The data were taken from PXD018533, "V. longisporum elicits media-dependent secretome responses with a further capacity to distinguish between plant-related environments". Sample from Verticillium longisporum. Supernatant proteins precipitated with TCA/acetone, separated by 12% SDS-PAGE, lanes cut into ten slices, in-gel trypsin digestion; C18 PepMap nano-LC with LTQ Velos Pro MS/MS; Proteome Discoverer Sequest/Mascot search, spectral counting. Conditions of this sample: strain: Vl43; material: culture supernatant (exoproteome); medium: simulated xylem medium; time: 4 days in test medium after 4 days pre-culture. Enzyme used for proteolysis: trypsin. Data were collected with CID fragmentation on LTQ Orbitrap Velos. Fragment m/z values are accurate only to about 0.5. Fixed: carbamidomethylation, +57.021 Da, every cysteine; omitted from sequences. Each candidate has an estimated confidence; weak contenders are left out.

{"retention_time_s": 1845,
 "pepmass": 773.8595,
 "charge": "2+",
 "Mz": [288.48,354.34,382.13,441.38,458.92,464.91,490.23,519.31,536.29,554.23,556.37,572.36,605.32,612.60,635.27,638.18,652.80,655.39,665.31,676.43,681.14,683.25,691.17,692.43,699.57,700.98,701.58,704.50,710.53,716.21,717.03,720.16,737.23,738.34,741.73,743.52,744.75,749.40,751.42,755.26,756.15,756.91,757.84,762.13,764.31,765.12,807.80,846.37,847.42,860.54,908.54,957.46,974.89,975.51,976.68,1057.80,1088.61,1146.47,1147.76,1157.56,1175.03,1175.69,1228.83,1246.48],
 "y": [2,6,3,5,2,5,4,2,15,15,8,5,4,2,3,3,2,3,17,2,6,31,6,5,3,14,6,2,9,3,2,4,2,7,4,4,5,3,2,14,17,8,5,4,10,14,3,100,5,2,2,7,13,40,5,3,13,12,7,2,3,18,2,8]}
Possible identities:
  AAGTASIQ[+0.9840]PGSDWER (secure)
Calculated monoisotopic mass: 1545.7060 Da
Precursor error: -1.0 ppm
Cleavages seen: 9 of 14
Stretches of unproven order: A1-T4, W13-R15
Ions assigned: y_3 at 490.23, y_4 at 605.32, y_5 at 692.43, y_6 at 749.40, y_7 at 846.37, y_8 at 975.51, y_9 at 1088.61, y_10 at 1175.69, y_11 at 1246.48, b_7 at 572.36, b_8 at 701.58, y_8-H2O at 957.46, y_10-H2O at 1157.56, y_12-H2O++ at 665.31, b_5-H2O at 354.34, b_6-H2O at 441.38, b_7-H2O at 554.23, b_8-H2O at 683.25, precursor-H2O++ at 765.12, y_7 isotope at 847.42, y_8 isotope at 976.68